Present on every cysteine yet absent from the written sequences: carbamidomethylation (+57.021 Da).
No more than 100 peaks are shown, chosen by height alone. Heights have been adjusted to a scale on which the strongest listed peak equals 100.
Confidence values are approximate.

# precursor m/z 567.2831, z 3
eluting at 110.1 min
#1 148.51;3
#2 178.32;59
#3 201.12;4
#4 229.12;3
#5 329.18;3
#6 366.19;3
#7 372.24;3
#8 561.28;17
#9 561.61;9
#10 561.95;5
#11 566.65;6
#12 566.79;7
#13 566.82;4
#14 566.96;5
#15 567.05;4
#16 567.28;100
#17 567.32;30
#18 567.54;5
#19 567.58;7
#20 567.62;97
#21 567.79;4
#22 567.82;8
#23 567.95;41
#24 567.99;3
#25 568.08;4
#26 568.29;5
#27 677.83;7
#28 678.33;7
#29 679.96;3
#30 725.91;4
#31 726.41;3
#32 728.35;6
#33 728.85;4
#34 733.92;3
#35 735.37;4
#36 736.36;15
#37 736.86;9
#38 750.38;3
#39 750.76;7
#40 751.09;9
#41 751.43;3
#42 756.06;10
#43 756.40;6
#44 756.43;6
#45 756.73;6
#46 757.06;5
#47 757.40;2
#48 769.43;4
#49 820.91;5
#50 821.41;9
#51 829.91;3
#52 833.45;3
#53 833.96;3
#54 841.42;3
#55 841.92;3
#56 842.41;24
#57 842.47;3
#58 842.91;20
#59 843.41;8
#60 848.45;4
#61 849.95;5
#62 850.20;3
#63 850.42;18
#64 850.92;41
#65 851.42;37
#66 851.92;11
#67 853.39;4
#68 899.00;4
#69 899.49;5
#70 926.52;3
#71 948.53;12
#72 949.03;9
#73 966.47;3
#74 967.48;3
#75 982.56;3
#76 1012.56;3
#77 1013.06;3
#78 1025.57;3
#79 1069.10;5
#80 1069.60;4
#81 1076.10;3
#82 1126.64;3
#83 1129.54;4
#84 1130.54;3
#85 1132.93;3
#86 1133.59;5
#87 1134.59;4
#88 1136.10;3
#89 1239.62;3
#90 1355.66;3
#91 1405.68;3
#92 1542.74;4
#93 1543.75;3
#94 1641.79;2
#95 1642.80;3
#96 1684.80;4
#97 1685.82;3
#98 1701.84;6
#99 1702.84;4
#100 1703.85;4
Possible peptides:
  LDTDYLDIYYLHR (firm)
Calculated monoisotopic mass: 1698.8253 Da
Precursor error: +1.3 ppm
Matched intensity: 27%
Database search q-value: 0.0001
Precursor neutral mass: 1698.827 Da
Ions assigned:
a2+	201.12
b2+	229.12
prec-H2O+++	561.28
prec-H2O+++ 13C	561.61
prec-H2O+++ 13C2	561.95
prec+++	567.28
z10++	677.83
z10++ 13C	678.33
z11++	728.35
z11++ 13C	728.85
z5+	735.37
y11++	736.36
y11++ 13C	736.86
prec++	850.42
c7+	853.39
c8+	966.47
c8+ 13C	967.48
c9+	1129.54
c9+ 13C	1130.54
z9+	1239.62
z10+H+	1355.66
c11+	1405.68
c12+	1542.74
c12+ 13C	1543.75

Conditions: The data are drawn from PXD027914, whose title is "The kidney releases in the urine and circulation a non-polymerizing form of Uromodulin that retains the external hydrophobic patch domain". Cleavage enzyme: trypsin. The experiment used EThcD for fragmentation.